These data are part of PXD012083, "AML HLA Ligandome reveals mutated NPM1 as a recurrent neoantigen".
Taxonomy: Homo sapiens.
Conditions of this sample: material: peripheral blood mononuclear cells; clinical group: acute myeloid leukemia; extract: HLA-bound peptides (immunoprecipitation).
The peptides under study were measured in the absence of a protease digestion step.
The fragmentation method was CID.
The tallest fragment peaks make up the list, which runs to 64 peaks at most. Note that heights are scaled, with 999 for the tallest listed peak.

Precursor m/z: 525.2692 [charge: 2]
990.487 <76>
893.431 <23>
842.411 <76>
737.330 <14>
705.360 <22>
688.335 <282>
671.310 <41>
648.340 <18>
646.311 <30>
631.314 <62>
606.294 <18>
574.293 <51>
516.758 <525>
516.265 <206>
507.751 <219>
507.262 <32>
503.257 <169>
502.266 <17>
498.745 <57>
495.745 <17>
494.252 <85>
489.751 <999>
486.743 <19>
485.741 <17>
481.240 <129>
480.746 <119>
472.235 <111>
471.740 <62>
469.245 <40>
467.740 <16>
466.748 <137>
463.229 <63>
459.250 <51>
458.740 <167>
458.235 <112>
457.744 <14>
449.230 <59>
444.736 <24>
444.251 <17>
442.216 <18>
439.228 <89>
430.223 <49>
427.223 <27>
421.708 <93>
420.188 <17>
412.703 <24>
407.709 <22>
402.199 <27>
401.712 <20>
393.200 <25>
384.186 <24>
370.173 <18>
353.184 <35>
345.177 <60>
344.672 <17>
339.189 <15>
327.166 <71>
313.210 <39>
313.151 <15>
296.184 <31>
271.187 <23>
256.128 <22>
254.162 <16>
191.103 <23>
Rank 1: RRMFGGPGTA
Certainty: firm, 99%
Modified residues: none; Calculated mass: 1048.5236 Da; Error: +0.2 ppm; Intensity explained: 44%; Protein: Vimentin (VIM, P08670); Residues: 12-21; Organism: Homo sapiens; Precursor neutral mass: 1048.524 Da; Order not shown by the fragments: F4-G5
Ion assignments:
516.758 prec-NH3++
688.335 b6-NH3
516.265 prec-H2O++
480.746 b9++
472.235 b9-NH3++
421.708 b8-NH3++
842.411 b8-NH3
327.166 y4-H2O
631.314 b5-NH3
471.740 b9-H2O++
345.177 y4
574.293 b4-NH3
430.223 b8++
313.210 b2
353.184 b6++
296.184 b2-NH3
402.199 y5
427.223 b3-NH3
393.200 b7-NH3++
384.186 y5-H2O
893.431 y9
191.103 y2
705.360 b6
256.128 PGT internal
401.712 b7++
606.294 y7
648.340 b5
344.672 b6-NH3++
444.251 b3
313.151 GPGT internal
737.330 y8